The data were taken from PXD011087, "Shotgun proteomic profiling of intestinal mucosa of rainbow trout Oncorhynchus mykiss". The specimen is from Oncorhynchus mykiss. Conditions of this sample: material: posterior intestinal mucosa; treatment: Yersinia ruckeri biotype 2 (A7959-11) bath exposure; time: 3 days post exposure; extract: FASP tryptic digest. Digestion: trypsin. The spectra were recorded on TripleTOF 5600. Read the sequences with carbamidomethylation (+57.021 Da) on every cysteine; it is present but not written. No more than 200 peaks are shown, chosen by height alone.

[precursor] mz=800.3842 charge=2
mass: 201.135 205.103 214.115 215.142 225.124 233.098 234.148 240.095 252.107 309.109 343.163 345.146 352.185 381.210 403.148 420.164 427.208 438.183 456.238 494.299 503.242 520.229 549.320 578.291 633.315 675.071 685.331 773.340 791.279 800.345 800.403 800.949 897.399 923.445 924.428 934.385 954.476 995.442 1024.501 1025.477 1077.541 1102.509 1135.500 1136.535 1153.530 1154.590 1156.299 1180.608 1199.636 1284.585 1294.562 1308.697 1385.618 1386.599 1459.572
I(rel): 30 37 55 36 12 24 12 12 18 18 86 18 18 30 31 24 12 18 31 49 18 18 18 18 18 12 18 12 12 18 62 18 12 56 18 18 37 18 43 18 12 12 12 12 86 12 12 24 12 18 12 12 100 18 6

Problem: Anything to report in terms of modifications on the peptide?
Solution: No modification to report.

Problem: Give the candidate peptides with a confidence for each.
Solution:
1) TITMETGDEQLFSK, very strong

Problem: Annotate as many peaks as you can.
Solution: 234.148 y2 | 381.210 y3 | 494.299 y4 | 923.445 y8 | 1024.501 y9 | 1153.530 y10 | 1284.585 y11 | 1385.618 y12 | 215.142 b2 | 1136.535 y10-17 | 403.148 int. ETGD